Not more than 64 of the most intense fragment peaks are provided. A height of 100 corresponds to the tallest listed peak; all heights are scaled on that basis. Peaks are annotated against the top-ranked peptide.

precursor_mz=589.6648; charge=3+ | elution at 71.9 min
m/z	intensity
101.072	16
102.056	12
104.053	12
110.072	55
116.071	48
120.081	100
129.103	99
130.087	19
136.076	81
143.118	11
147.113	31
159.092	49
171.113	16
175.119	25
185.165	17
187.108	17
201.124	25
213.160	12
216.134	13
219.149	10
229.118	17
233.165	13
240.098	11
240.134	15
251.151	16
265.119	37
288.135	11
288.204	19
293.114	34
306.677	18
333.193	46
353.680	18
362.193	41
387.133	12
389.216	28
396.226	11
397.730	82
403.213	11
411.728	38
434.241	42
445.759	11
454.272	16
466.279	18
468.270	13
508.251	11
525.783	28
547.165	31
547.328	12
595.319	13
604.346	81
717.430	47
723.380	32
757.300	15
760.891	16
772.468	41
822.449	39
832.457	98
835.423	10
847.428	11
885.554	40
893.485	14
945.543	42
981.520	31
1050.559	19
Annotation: y1 147.11, y2 333.19, y3 434.24, y4 547.33, y5 604.35, y6 717.43, y7 832.46, y8 945.54, b2 216.13, b4 466.28, b5 595.32, b6 723.38, b6^2 362.19, b7 822.45, b7^2 411.73, b8^2 468.27, b9 1050.56, b9^2 525.78, y1-H2O 129.10, y1-NH3 130.09, b6-NH3^2 353.68, b7-NH3^2 403.21, internal LG-CO 143.12, internal LG 171.11, internal VL-CO 185.17, internal LD-CO 201.12, internal VL 213.16, internal LD 229.12, internal LH 251.15, internal TW 288.14, internal LHEQ 508.25, immonium Q 101.07, immonium E 102.06, immonium H 110.07, immonium W 159.09
Sequences that fit:
1) SKLHEQVLDLGLTWK	0.99
Modifications: none
Molecular formula: C81H131N21O23
Theoretical neutral mass: 1765.9727 Da
Bond coverage: 12 of 14

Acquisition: Species of origin: Homo sapiens. The sample: material: bladder tissue; method: LC-MS/MS, Q Exactive HF. Enzyme: trypsin. Fragment ions were generated by HCD.